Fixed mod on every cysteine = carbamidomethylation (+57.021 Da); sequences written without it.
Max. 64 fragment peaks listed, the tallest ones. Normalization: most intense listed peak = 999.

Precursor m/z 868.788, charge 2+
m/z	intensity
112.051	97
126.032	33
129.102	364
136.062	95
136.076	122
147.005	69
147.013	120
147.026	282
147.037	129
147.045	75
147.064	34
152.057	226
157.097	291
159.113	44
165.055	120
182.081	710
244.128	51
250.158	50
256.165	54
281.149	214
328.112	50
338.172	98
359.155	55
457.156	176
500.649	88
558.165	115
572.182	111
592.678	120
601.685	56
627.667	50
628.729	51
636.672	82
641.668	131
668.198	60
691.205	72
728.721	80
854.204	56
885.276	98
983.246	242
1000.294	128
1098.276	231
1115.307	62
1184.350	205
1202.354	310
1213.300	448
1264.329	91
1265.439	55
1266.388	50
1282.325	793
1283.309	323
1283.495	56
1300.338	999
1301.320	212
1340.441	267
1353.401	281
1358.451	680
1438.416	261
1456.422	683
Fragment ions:
* 129.102 = internal-VG-CO
* 136.076 = imm. Y
* 157.097 = internal-VG
* 182.081 = y1
* 244.128 = internal-SVG
* 256.165 = internal-VGV
* 281.149 = y2
* 328.112 = b3
* 338.172 = y3
* 359.155 = internal-DSVG
* 457.156 = b4
* 572.182 = b5
* 854.204 = b7
* 885.276 = b8-H3PO4
* 983.246 = b8
* 1000.294 = b9-H3PO4
* 1098.276 = b9
* 1202.354 = b11-H3PO4
* 1213.300 = b10
* 1282.325 = b11-H2O
* 1300.338 = b11
* 1358.451 = b13-H3PO4
* 1438.416 = b13-H2O
* 1456.422 = b13
Assignment: DPDEDS(+79.97)DEDDSVGVY
How sure: 75%
Lower-ranked matches: PDDEDS(+79.97)DEDDSVGVY (prob. 25%)
Precursor neutral mass: 1735.561 Da

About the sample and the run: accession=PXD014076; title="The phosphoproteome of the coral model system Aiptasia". The sample originates from Exaiptasia diaphana. Recorded for this sample: material: whole anemones; extract: TiO2 phosphopeptide enrichment after high pH fractionation. Enzyme: trypsin. Processing: isotope clusters collapsed and converted to charge 1; other peaks left as measured.